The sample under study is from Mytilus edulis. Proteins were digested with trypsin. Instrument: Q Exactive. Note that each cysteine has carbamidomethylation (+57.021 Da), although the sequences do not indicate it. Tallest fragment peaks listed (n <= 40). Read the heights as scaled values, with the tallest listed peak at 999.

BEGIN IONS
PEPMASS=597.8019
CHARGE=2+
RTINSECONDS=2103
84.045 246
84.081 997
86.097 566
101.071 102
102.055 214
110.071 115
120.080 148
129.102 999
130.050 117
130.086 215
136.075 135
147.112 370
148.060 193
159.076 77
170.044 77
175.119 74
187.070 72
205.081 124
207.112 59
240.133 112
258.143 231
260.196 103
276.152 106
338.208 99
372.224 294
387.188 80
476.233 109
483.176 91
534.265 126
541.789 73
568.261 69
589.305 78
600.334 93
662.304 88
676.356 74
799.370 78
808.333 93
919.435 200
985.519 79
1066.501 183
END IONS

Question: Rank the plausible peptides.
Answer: KFDQSLAEEK
Est. probability: 99%

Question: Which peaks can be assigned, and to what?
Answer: imm E-H2O 84.045, imm K-NH3 84.081, imm L/I 86.097, imm Q 101.071, imm E 102.055, imm F 120.080, y1-H2O 129.102, y1-NH3 130.086, y1 147.112, y2-H2O 258.143, y2 276.152, y3-H2O 387.188, y4 476.233, y6 676.356, b8 919.435, y9 1066.501